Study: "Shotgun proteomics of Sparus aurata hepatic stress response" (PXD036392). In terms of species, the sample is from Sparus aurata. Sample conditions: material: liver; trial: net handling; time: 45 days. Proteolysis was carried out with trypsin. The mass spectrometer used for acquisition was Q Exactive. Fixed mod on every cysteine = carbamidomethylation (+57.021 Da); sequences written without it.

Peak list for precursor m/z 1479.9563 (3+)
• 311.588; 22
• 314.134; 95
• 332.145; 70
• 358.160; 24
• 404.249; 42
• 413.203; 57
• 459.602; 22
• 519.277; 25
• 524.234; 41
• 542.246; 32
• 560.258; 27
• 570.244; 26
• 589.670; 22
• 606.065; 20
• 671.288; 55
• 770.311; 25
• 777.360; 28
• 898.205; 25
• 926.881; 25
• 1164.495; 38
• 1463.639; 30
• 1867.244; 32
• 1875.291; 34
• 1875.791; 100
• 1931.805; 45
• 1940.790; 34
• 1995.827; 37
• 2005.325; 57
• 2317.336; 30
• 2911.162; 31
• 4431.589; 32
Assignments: [(314.134, "b3-H2O"), (332.145, "b3"), (358.160, "internal VEE"), (404.249, "y3"), (413.203, "b4-H2O"), (519.277, "y4"), (542.246, "b5-H2O"), (560.258, "b5"), (570.244, "internal PIDED"), (671.288, "b6-H2O"), (777.360, "y6"), (1164.495, "y9"), (1463.639, "y12"), (1875.291, "y32²⁺"), (1875.791, "y32²⁺ iso1"), (1995.827, "y34-NH3²⁺")]
Matches:
#1 TETVEEPIDEDAEATEEPEKETDEEEAEVEEEEEDKEK, 0.60
Precursor neutral mass: 4436.847 Da